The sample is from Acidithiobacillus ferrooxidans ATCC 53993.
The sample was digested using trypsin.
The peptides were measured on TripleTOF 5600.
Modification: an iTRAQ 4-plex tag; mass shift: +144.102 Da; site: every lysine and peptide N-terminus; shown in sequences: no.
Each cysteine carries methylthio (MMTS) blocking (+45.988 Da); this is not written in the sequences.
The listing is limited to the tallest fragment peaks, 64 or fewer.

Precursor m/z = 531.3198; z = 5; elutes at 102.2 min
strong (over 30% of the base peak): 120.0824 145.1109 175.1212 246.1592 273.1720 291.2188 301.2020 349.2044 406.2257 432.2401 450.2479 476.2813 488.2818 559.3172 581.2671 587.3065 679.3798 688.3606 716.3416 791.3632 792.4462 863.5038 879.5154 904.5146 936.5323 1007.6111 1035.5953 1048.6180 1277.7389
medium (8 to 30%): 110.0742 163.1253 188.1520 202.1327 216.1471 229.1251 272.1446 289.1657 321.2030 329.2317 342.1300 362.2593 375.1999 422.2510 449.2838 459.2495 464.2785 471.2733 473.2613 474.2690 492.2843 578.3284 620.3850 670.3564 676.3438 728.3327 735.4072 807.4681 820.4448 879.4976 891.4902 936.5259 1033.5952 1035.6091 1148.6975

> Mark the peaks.
1048.6180 y7, 1007.6111 a7, 936.5323 b6, 679.3798 y5, 879.5154 b5, 291.2188 y1, 145.1109 whole tag, 476.2813 y6++, 1277.7389 b9, 449.2838 y3, 216.1471 b1, 578.3284 y4, 492.2843 b3, 1148.6975 b8, 329.2317 b2, 188.1520 a1, 1035.6091 b7

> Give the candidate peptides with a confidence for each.
AIYKDGVLELTLPKTESAK
Confidence: 0.99

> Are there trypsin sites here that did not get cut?
The enzyme failed to cut after K4 and K14, giving a count of 2.

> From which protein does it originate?
Hsp20/alpha crystallin family protein (DN052_07935, A0A2W1KFQ7), residues 123 to 141.

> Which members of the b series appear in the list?
b1, b2, b3, b5, b6, b7, b8 and b9.

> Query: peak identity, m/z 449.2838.
The peak at m/z 449.2838 belongs to y3, i.e. the last 3 residues (SAK), charge 1+.